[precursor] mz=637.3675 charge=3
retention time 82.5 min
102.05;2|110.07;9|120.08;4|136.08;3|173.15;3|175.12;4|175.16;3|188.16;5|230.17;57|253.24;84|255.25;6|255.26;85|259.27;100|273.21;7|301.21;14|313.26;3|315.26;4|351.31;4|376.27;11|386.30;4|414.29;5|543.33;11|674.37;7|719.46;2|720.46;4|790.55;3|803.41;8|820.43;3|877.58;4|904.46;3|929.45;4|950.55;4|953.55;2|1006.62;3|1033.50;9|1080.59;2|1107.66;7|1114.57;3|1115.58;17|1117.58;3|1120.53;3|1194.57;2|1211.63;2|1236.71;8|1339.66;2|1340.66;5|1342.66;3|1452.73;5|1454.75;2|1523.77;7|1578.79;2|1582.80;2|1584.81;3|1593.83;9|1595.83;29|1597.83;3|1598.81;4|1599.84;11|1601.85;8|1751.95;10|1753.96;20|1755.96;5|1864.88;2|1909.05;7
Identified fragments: 102.05 is immonium E; 230.17 is intact tag; 273.21 is a1; 301.21 is b1; 376.27 is y1; 386.30 is a2; 414.29 is b2; 543.33 is b3; 674.37 is b4; 790.55 is y3; 803.41 is b5; 877.58 is y4; 904.46 is b6; 1006.62 is y5; 1033.50 is b7; 1107.66 is y6; 1120.53 is b8; 1236.71 is y7
Candidate: [TMT6plex]-AIEMETESGK[TMT6plex]K[TMT6plex] (prob. 0.99)
Mods: a TMT 6/10/11-plex tag on the N-terminus, a TMT 6/10/11-plex tag on K10 and a TMT 6/10/11-plex tag on K11; Theoretical neutral mass: 1909.0799 Da; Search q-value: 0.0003; Precursor neutral mass: 1909.081 Da

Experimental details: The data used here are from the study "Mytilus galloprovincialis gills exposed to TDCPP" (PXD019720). Material from Mytilus galloprovincialis was analysed. Sample details: run type: fraction series; material: gills; mixed conditions: control, solvent control (acetone) and TDCPP 10 µg/L at 7 and 28 days; extract: high pH reversed-phase peptide fraction; fraction: fraction 4. Cleaved with trypsin. Instrument = LTQ Orbitrap Elite.